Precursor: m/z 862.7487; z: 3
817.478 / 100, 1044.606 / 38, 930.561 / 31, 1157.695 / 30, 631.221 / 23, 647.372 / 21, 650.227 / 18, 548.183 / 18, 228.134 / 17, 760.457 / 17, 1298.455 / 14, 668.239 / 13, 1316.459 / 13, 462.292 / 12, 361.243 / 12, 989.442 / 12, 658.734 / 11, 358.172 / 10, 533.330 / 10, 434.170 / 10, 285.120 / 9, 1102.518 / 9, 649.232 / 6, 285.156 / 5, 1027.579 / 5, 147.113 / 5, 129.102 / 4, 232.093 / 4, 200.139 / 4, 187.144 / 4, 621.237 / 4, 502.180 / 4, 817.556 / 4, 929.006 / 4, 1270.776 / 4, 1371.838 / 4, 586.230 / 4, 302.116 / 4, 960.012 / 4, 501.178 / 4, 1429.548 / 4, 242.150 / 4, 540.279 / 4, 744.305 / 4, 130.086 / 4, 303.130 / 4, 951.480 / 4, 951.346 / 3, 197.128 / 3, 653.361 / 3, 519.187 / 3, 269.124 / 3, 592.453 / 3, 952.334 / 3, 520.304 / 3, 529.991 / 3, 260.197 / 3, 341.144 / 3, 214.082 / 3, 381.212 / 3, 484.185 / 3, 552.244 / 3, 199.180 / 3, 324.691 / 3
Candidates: {"SGSAMSM[Oxidation]PGM[Oxidation]MDTILNLGLNATTLK": "40%", "SGSAM[Oxidation]SMPGM[Oxidation]MDTILNLGLNATTLK": "35%", "SGSAMSM[Oxidation]PGMM[Oxidation]DTILNLGLNATTLK": "10%", "SGSAM[Oxidation]SMPGMM[Oxidation]DTILNLGLNATTLK": "10%"}
The peaks do not settle the modification site.
Protein match: Pyruvate, phosphate dikinase (THSYN_04510, A0A2K8U4G1) | Organism: Candidatus Thiodictyon | Precursor neutral mass: 2585.224 Da
Annotated peaks, taking the likeliest candidate:
129.102	y1-H2O+
130.086	y1-NH3+
147.113	y1+
200.139	int(LN-CO)
214.082	b3-H2O+
228.134	int(LN)
232.093	b3+
260.197	y2+
285.120	b4-H2O+
285.156	int(NLG)
302.116	int(M[Oxidation]PG)
303.130	b4+
361.243	y3+
434.170	b5+
462.292	y4+
533.330	y5+
548.183	int(PGM[Oxidation]MD)
647.372	y6+
649.232	int(PGM[Oxidation]MDT)
650.227	b7-H2O+
668.239	b7+
760.457	y7+
817.478	y8+
930.561	y9+
951.346	b10-H2O+
960.012	y18++
1027.579	y10-NH3+
1044.606	y10+
1157.695	y11+
1270.776	y12+
1298.455	b13-H2O+
1316.459	b13+
1429.548	b14+

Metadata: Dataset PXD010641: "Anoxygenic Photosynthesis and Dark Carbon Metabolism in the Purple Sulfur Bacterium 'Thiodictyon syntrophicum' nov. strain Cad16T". Sample from Candidatus Thiodictyon syntrophicum str. Cad16. Sample details: strain: Cad16T; genome: GCA_002813775.1; material: cells from in situ dialysis bag culture; medium: autotrophic Pfennig's medium II; setting: Lake Cadagno chemocline, in situ. The enzyme used for digestion was trypsin. The peptide ions were fragmented by HCD; the mass spectrometer was Q Exactive.